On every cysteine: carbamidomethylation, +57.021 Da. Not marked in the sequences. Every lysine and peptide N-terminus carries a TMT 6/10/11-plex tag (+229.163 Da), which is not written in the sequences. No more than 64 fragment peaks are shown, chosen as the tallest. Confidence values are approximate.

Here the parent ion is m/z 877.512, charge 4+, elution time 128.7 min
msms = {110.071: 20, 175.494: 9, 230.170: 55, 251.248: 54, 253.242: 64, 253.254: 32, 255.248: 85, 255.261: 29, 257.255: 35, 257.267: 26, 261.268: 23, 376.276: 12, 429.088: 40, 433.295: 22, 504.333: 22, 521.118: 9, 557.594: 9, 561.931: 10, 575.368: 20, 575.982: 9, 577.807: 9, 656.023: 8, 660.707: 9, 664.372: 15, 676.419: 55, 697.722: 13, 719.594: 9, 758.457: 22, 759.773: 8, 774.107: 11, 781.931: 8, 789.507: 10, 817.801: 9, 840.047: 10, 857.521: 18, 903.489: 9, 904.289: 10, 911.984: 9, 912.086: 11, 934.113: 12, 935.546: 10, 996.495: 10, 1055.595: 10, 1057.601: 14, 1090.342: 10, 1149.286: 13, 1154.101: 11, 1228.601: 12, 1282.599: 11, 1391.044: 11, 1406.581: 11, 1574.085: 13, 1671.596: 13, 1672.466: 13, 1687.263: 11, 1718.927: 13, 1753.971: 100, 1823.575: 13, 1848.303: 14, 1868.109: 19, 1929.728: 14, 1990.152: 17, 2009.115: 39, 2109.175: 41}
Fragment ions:
676.419: y5+
230.170: intact tag
2109.175: b15+
504.333: y3+
433.295: y2+
758.457: b5+
575.368: y4+
110.071: immonium H
857.521: b6+
1057.601: b8+
376.276: y1+
789.507: y6+
ID: QSTLVVAEHNNDKLTPITLNAITAAGK
Conf.: probable, 90%
Elemental formula: C146[13C]12H267N38[15N]3O47 | Calculated monoisotopic mass: 3506.0077 Da | Share of listed intensity explained: 24% | Precursor neutral mass: 3506.019 Da

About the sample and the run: Species sampled: Cyprinodon variegatus. Protein digestion was performed with trypsin. Acquisition instrument: LTQ Orbitrap Elite.